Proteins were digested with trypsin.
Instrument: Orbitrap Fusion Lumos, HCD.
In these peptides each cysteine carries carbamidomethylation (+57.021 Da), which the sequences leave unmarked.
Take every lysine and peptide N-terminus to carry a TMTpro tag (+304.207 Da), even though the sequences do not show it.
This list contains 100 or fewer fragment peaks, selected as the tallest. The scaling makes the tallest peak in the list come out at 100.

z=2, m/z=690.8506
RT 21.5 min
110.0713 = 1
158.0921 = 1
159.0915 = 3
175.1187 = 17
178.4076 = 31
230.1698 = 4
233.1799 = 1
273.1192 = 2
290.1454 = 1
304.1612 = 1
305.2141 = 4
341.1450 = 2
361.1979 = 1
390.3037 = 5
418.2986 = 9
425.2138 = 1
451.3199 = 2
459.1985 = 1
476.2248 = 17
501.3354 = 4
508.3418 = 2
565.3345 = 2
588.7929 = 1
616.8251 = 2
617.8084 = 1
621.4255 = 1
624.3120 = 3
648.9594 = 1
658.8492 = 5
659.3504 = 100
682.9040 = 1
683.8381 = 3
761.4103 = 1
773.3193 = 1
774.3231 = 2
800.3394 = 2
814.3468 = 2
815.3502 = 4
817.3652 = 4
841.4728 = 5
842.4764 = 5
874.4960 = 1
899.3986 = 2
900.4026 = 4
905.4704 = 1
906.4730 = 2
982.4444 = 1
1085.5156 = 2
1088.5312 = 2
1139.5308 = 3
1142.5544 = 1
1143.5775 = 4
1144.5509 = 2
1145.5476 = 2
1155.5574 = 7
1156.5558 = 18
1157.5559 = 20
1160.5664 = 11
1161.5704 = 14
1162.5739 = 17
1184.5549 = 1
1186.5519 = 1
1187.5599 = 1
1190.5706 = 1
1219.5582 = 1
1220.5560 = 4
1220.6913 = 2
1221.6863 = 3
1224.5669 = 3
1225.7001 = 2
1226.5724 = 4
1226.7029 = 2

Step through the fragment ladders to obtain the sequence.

From precursor m/z 690.8506 and charge 2+, the neutral mass comes to 1379.687 Da.

The y series is read from the C-terminus and starts from water plus a proton (19.018):
y1 175.1187: +156.1009 = R
y2 290.1454: +115.0267 = D
y3 476.2248: +186.0794 = W
From the final y ion to the whole peptide (MH+): 904.47 = a gap, not read here

b ions: N-terminus first, starting mass one proton (1.007):
b1 418.2986: +417.2913 = L/I with the terminal +304.21
b2 565.3345: +147.0359 = M(+15.99)
b(n) 905.4704: +340.1359 = a gap, not read here
From the last b ion to the whole peptide (MH+ - H2O): 457.21 = a gap, not read here

These singly charged ions give only part of the sequence: LM(ox)[340.1359 Da]WDR. Each L may be isoleucine.

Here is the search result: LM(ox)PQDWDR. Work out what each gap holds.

340.1359 Da is PQD, whose residues add up to 340.138.
Total: 1379.683 Da calculated, 1379.687 Da from the precursor.

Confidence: 0.98
Marked peaks: 158.0921 y1-NH3 | 159.0915 Imm-W | 175.1187 y1 | 273.1192 y2-NH3 | 290.1454 y2 | 305.2141 tag ion | 390.3037 a1 | 418.2986 b1 | 459.1985 y3-NH3 | 476.2248 y3 | 501.3354 b2-CH4SO | 565.3345 b2 | 658.8492 precursor-CH4SO++ | 841.4728 b5-CH4SO | 899.3986 y7-CH4SO | 905.4704 b5